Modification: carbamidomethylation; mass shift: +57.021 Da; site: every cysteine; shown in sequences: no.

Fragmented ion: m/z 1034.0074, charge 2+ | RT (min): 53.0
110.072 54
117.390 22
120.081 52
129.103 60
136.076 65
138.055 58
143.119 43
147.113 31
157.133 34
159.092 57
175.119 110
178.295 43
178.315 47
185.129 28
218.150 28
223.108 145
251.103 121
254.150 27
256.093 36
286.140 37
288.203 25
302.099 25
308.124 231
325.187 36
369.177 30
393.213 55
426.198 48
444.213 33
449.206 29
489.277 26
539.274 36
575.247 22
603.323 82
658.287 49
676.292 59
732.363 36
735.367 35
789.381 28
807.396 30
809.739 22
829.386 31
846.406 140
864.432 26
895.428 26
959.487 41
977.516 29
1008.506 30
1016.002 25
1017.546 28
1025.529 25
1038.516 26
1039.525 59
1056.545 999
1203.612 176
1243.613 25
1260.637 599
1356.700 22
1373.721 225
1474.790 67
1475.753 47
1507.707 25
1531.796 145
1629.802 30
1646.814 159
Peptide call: SYGIDGTLGFPINENNSLR
Confidence in the match: fairly confident
Calculated monoisotopic mass: 2066.0069 Da | Error: -3.2 ppm | Matched intensity: 75% | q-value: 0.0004 | Residues whose order the peaks leave open: S1-Y2, G6-T7, N16-S17
Fragment matches: y1 +R (175.119), y2 +L (288.203), y4 +NS (489.277), y5 +N (603.323), y6 +E (732.363), y7 +N (846.406), y8 +I (959.487), y9 +P (1056.545), y10 +F (1203.612), y11 +G (1260.637), y12 +L (1373.721), y14 +GT (1531.796), y15 +D (1646.814), b2 +SY (251.103), b3 +G (308.124), b8 (807.396), y7-NH3 (829.386), y9-NH3 (1039.525), y11-NH3 (1243.613), y12-NH3 (1356.700), y15-NH3 (1629.802), b6-H2O (575.247), b7-H2O (676.292), b8-H2O (789.381), a2 (223.108), int. GID (286.140), int. PIN (325.187), int. YGID (449.206), imm F (120.081), imm Y (136.076)

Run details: Proteins were cut into peptides with trypsin. The fragmentation method was HCD, and the measurements were made on Orbitrap Fusion Lumos.